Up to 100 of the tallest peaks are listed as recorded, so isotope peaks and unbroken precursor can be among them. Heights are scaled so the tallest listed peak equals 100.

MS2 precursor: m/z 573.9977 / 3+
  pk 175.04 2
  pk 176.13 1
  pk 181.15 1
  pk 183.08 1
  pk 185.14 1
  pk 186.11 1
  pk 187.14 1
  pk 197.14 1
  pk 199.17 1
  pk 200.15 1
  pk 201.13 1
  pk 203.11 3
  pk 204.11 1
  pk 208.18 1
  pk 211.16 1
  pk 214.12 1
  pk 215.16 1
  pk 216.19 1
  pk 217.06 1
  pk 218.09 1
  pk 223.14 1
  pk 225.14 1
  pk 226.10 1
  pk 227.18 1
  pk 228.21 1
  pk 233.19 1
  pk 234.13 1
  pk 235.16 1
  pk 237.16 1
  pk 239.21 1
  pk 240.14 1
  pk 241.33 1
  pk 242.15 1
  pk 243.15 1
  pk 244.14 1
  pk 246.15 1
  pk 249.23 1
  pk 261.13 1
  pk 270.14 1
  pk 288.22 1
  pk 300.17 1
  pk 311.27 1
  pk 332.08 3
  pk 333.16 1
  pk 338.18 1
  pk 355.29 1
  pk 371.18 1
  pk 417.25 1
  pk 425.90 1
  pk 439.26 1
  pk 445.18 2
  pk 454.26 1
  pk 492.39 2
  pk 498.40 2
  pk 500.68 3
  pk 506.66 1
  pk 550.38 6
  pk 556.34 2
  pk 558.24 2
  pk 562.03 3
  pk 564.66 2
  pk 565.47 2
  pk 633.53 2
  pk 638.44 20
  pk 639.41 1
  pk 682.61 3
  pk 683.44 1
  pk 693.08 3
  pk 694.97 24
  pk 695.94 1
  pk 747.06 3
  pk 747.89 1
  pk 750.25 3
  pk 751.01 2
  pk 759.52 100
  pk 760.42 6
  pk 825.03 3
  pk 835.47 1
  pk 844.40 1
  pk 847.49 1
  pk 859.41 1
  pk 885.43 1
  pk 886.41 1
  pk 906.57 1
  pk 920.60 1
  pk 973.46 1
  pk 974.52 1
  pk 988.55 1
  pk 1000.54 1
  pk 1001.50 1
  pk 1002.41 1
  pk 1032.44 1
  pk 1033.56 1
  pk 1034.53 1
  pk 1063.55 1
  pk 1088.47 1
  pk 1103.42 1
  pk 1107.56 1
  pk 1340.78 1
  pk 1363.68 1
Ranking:
  AMEIIQQAFINVAK[+8.0142]K[+8.0142] [probable]
Elemental formula: C65[13C]12H130N16[15N]4O21S
Calculated monoisotopic mass: 1718.9724 Da
Error: -0.7 ppm
Matched intensity: 74%
Backbone bonds with an ion: 5 of 14
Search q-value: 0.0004
Protein: Interferon-induced GTP-binding protein Mx2 (MX2, P20592)
Protein's organism: Homo sapiens
Residues the ladder does not order: Q6-K15
Assigned peaks:
y(11)^2+: 638.44
y(12)^2+: 694.97
y(13)^2+: 759.52
y(14)^2+: 825.03
y(14)^3+: 550.38
b(2): 203.11
b(3): 332.08
b(4): 445.18
b(5): 558.24
a(2): 175.04

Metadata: The material is from Homo sapiens. The sample: strain: 293T; material: cell lysate; extract: streptavidin affinity purification. Protease: trypsin. Source instrument: LTQ Orbitrap Velos. The fragment scans are low resolution (about ±0.5 m/z).